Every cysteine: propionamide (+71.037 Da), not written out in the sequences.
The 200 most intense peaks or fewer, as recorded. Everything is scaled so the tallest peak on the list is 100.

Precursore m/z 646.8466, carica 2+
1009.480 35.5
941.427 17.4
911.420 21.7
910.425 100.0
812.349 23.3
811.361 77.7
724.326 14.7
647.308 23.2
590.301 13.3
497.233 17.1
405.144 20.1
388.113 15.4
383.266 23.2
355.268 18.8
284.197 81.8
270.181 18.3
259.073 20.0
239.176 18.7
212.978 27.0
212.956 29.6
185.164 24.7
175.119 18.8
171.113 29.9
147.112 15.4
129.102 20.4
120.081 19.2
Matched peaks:
y1 +R: 175.12
y6: 724.33
y7 +S: 811.36
y8 +V: 910.43
b2 +GL: 171.11
b3 +L: 284.20
b4 +V: 383.27
a4: 355.27
F immonium: 120.08
Possible identities:
  GLLVVSSEDFAR: 99%
Mods: none | Monoisotopic mass: 1291.6772 Da | Backbone bonds with an ion: 6 of 11 | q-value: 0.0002 | Order not shown by the fragments: G1-L2, S7-A11

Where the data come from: Source species: Bos taurus. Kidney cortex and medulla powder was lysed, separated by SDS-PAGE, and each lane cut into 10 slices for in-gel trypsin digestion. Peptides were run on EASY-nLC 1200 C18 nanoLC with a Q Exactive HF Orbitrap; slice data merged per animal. Experimental condition: strain: German Holstein; material: kidney cortex and medulla; medium: total mixed ration, 15% crude protein. Digestion protease: trypsin. Data were collected on Q Exactive HF.